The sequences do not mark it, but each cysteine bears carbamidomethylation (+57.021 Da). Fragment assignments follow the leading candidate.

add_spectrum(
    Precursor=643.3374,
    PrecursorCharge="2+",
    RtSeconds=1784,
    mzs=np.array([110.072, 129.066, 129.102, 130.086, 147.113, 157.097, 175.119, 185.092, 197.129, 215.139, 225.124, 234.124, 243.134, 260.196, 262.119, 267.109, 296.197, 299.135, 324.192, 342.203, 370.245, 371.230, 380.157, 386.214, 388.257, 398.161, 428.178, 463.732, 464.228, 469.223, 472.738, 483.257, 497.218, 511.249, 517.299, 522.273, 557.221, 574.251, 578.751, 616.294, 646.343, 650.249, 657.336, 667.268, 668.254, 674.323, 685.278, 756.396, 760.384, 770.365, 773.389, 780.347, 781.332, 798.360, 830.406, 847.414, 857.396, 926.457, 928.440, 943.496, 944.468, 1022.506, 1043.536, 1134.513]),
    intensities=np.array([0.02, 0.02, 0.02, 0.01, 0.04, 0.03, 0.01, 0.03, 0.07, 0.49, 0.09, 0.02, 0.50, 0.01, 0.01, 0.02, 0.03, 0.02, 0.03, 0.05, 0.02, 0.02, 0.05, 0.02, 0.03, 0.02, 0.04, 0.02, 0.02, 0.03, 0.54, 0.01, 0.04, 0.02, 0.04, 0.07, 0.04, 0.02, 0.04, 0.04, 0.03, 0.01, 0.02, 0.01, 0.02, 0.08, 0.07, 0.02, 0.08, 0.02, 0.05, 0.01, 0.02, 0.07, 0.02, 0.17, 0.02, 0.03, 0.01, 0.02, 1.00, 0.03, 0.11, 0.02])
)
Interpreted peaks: {"y(1)": 147.113, "y(2)": 260.196, "y(3)": 388.257, "y(4)": 517.299, "y(5)": 646.343, "y(6)": 760.384, "y(7)": 847.414, "y(8)": 944.468, "y(8)²⁺": 472.738, "y(9)": 1043.536, "y(9)²⁺": 522.273, "b(2)": 243.134, "b(3)": 342.203, "y(1)-H2O": 129.102, "y(1)-NH3": 130.086, "y(3)-H2O": 370.245, "y(3)-NH3": 371.230, "y(8)-H2O": 926.457, "y(8)-H2O²⁺": 463.732, "y(8)-NH3²⁺": 464.228, "b(2)-H2O": 225.124, "b(3)-H2O": 324.192, "a(2)": 215.139, "internal-PS-CO": 157.097, "internal-PS": 185.092, "internal-VP": 197.129, "internal-PSN": 299.135, "internal-PSNE": 428.178, "internal-PSNEE": 557.221, "internal-PSNEEQ": 685.278}
Matches: {"EIVPSNEEQIK": 0.99}
Calculated mass: 1284.6561 Da
Error: +3.2 ppm
Matched intensity: 81%
Source protein: Carboxypeptidase A2 (CPA2, P48052)
Order taken from the database: E1-I2

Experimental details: Origin (species): Homo sapiens. Spectra were acquired by HCD fragmentation.